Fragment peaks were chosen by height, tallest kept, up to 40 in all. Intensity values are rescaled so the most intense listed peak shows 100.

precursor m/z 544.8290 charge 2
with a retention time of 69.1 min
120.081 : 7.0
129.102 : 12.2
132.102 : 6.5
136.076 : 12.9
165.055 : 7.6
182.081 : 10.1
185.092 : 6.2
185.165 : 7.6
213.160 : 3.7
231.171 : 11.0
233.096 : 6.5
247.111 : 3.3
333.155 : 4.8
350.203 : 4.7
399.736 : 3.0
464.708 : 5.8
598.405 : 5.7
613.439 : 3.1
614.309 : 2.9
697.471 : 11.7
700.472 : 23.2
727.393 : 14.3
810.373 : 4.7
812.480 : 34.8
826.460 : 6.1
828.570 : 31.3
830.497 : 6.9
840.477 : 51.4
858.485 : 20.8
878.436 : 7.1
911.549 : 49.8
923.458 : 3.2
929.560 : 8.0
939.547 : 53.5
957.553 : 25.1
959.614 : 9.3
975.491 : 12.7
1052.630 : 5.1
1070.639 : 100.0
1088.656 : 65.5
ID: EMKSRILVI
Chance of being right: 0.99
Mods: none | Formula: C48H89N13O13S | Precursor mass error: +1.0 ppm | Backbone bonds with an ion: 6 of 8 | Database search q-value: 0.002 | From protein: General transcription factor IIH subunit 3 (GTF2H3, Q13889) | Protein's organism: Homo sapiens | Neutral mass: 1087.643 Da | Stretches of unproven order: R5-L7
Assigned peaks:
120.081 : 7.0 "?"
129.102 : 12.2 "?"
132.102 : 6.5 "y1"
136.076 : 12.9 "?"
165.055 : 7.6 "?"
182.081 : 10.1 "?"
185.092 : 6.2 "?"
185.165 : 7.6 "?"
213.160 : 3.7 "y2-H2O"
231.171 : 11.0 "y2"
233.096 : 6.5 "a2"
247.111 : 3.3 "?"
333.155 : 4.8 "?"
350.203 : 4.7 "?"
399.736 : 3.0 "?"
464.708 : 5.8 "?"
598.405 : 5.7 "?"
613.439 : 3.1 "y5"
614.309 : 2.9 "b5-H2O"
697.471 : 11.7 "?"
700.472 : 23.2 "y6"
727.393 : 14.3 "b6-H2O"
810.373 : 4.7 "?"
812.480 : 34.8 "?"
826.460 : 6.1 "?"
828.570 : 31.3 "y7"
830.497 : 6.9 "a7"
840.477 : 51.4 "b7-H2O"
858.485 : 20.8 "b7"
878.436 : 7.1 "?"
911.549 : 49.8 "?"
923.458 : 3.2 "?"
929.560 : 8.0 "a8"
939.547 : 53.5 "b8-H2O"
957.553 : 25.1 "b8"
959.614 : 9.3 "y8"
975.491 : 12.7 "?"
1052.630 : 5.1 "?"
1070.639 : 100.0 "?"
1088.656 : 65.5 "parent"

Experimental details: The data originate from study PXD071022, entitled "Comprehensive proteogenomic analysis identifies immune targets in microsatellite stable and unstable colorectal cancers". The sample comes from Homo sapiens. Measurement was carried out with no protease digestion. Run on Orbitrap Ascend.